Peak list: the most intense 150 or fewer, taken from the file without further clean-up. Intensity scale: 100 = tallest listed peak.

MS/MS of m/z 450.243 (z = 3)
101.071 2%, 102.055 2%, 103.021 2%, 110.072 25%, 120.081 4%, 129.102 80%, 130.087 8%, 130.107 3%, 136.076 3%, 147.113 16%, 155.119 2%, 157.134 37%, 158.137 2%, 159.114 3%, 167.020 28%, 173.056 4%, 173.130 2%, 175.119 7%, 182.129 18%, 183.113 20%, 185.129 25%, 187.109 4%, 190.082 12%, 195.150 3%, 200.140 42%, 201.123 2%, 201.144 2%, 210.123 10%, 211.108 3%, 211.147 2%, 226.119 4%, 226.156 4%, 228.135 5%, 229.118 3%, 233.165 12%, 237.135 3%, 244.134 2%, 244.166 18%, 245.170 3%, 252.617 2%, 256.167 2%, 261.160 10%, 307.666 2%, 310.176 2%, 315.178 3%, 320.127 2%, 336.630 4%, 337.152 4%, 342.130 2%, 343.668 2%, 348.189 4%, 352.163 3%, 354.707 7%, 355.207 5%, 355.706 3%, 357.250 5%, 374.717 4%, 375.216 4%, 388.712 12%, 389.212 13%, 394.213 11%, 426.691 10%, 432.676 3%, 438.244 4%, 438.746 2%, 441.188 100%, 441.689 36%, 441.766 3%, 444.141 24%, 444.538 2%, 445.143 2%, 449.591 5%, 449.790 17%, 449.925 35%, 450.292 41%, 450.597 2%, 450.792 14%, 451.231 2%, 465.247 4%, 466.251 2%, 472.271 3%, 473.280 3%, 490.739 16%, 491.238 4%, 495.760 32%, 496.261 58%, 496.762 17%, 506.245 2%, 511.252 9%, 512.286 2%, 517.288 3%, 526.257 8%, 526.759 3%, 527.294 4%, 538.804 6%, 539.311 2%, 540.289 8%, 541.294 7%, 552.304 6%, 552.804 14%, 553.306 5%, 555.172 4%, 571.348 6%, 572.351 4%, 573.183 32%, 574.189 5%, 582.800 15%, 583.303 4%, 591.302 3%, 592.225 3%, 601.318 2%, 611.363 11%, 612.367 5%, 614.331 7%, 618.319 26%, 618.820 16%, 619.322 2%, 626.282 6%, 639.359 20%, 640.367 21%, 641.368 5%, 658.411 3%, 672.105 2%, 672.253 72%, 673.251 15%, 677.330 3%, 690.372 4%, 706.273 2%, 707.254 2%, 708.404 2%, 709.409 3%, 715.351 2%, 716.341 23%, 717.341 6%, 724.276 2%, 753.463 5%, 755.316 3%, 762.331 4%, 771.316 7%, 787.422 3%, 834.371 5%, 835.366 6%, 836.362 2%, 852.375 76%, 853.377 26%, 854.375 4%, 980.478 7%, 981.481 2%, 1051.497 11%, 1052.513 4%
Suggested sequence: IAIAKPEDYSNK, probability 50% or LAIAKPEDYSNK, probability 50%
Precursor neutral mass: 1347.707 Da
Annotated peaks under the best match:
102.055,E immonium
129.102,y1-18
130.087,y1-17
130.107,y1-18 M+1
136.076,Y immonium
147.113,y1
157.134,a2
158.137,a2 M+1
185.129,b2
256.167,AIA internal
261.160,y2
342.130,PED internal
348.189,y3
426.691,y7(2+)
490.739,y8(2+)
491.238,y8(2+) M+1
511.252,y4
526.257,y9(2+)
526.759,y9(2+) M+1
582.800,y10(2+)
583.303,y10(2+) M+1
592.225,PEDYS internal
618.319,y11(2+)
618.820,y11(2+) M+1
619.322,y11(2+) M+2
626.282,y5
706.273,PEDYSN internal
755.316,y6
834.371,y7-18
852.375,y7
853.377,y7 M+1
854.375,y7 M+2
980.478,y8
981.481,y8 M+1
Probably mixed in: TGRPGAVHVDLPK/3 at m/z 449.59, with y2 244.166, b3 315.178, y3 357.250, b6 540.289, y5 571.348, b7 639.359, y6 708.404

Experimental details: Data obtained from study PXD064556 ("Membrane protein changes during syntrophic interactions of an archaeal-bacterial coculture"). The study's record names Nitratidesulfovibrio vulgaris str. Hildenborough and Methanococcus maripaludis S2. The sample: treatment: monoculture; material: whole cells; medium: CCMA medium, anaerobic, 37 °C; time: stationary phase. The proteins underwent trypsin digestion. The fragmentation method was HCD, and the measurements were made on Orbitrap Exploris 480.